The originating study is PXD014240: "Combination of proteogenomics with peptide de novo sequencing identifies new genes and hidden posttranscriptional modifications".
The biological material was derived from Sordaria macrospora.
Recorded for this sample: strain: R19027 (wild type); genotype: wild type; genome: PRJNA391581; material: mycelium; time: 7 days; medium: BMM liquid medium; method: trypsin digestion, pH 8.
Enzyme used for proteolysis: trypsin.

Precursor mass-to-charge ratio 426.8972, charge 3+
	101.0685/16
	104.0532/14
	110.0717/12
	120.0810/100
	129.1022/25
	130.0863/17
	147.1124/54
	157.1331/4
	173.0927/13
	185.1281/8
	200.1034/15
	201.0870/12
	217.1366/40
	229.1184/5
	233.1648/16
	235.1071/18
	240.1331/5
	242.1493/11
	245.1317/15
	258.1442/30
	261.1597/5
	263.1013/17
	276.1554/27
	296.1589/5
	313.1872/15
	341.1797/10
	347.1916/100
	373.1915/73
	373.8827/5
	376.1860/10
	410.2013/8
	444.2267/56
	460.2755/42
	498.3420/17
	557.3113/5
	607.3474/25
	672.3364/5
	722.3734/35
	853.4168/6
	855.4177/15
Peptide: MIQALDFIAEK (high, 99%)
Molecular formula: C58H95N13O17S
Calculated mass: 1277.6690 Da
Mass error: +0.6 ppm
Share of listed intensity explained: 89%
Assignments: y1 (147.1124) | y2 (276.1554) | y3 (347.1916) | y4 (460.2755) | y5 (607.3474) | y6 (722.3734) | b2 (245.1317) | b3 (373.1915) | b4 (444.2267) | b5 (557.3113) | b6 (672.3364) | y1-H2O (129.1022) | y1-NH3 (130.0863) | y2-H2O (258.1442) | a2 (217.1366) | internal AL-CO (157.1331) | internal AE-CO (173.0927) | internal AL (185.1281) | internal QA (200.1034) | internal AE (201.0870) | internal LD (229.1184) | internal FI-CO (233.1648) | internal DF-CO (235.1071) | internal IQ (242.1493) | internal FI (261.1597) | internal DF (263.1013) | internal IQA (313.1872) | internal LDF (376.1860) | M immonium (104.0532) | F immonium (120.0810)